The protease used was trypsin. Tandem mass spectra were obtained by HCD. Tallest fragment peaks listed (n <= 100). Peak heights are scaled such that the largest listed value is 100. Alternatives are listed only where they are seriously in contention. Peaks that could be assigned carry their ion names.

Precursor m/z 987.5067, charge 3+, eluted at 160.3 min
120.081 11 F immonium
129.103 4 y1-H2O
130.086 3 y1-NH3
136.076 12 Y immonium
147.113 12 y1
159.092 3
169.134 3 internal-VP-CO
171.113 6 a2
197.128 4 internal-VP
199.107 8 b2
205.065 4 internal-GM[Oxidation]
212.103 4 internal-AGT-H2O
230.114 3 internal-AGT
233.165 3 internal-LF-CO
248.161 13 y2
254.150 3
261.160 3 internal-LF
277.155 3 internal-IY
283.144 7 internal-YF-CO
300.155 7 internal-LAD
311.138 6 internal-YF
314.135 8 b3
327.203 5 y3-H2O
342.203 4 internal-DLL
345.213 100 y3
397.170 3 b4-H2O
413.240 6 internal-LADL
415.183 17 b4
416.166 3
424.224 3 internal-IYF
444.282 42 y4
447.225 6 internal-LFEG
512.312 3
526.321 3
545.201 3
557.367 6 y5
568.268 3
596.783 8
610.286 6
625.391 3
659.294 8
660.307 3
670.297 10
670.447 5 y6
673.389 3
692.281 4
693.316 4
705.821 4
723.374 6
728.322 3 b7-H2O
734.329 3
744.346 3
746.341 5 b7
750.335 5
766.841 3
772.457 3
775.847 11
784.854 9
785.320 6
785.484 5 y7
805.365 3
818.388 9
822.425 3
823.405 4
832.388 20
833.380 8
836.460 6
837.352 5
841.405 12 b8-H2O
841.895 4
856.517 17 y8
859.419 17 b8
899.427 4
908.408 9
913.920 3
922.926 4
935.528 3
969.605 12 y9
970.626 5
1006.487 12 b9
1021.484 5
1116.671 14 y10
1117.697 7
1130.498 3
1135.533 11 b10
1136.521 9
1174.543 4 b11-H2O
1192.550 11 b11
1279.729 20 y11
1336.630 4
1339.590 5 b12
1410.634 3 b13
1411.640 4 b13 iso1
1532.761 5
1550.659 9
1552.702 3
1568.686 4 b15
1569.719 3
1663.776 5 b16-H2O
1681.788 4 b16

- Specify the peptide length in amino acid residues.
  27 residues in total.

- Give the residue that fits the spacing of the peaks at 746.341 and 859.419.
  The residue mass of leucine or isoleucine (L/I) is 113.084, which matches the gap of 113.078.

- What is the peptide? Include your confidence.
  TPDTPFSLFEGM[Oxidation]AGTIYFLADLLVPTK 0.90 or PTDTPFSLFEGM[Oxidation]AGTIYFLADLLVPTK 0.10
Further peaks fit a co-eluting peptide: GHESEVFIC[Carbamidomethyl]AWNPVSDLLASGSGDSTAR (3+), giving y7 693.316, y8 750.335, b8 899.427, y10 908.408, b10 1130.498, y14 1336.630, y16 1532.761